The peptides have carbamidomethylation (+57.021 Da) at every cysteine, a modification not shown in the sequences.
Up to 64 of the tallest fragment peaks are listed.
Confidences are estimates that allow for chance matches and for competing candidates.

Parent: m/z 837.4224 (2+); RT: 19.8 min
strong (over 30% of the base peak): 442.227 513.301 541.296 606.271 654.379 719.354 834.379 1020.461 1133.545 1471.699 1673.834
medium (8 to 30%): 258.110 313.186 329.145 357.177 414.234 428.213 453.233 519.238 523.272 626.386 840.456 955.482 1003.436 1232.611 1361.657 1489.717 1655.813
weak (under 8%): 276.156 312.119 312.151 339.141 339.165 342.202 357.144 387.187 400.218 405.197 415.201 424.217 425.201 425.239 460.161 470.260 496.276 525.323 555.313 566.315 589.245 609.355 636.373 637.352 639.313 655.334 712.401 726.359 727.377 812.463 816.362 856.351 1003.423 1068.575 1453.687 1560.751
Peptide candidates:
  LAQEVLWDISNEEK - almost certain
Mods: none
Backbone bonds with an ion: 12 of 13
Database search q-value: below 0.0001
Protein match: Rubrerythrin diiron-binding domain-containing protein (Amuc_2056, B2UP95)
Position in protein: 60-73
Measured neutral mass: 1672.830 Da
Stretches of unproven order: E13-K14
Peaks accounted for:
  1020.46 y_8+
  541.30 b_5+
  1133.55 y_9+
  834.38 y_7+
  442.23 b_4+
  654.38 b_6+
  606.27 y_5+
  1471.70 y_12-H2O+
  719.35 y_6+
  1673.83 p+
  513.30 a_5+
  313.19 b_3+
  1489.72 y_12+
  428.21 int(AQEV)
  1232.61 y_10+
  329.15 int(AQE)
  840.46 b_7+
  357.18 int(QEV)
  519.24 y_4+
  626.39 a_6+
  1361.66 y_11+
  414.23 a_4+
  1003.44 y_8-NH3+
  955.48 b_8+
  637.35 b_6-NH3+
  470.26 int(QEVL)
  816.36 y_7-H2O+
  589.25 y_5-NH3+
  1560.75 y_13+
  339.17 int(QEV-H2O)
  387.19 y_3-H2O+
  405.20 y_3+
  812.46 a_7+
  342.20 int(EVL)
  425.20 b_4-NH3+
  1068.58 b_9+
  424.22 b_4-H2O+
  276.16 y_2+
  636.37 b_6-H2O+

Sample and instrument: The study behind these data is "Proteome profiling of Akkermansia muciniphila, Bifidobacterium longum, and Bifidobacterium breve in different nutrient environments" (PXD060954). The sample comes from Akkermansia muciniphila ATCC BAA-835. The protein sample was treated with trypsin for digestion. The spectra were recorded on timsTOF Pro.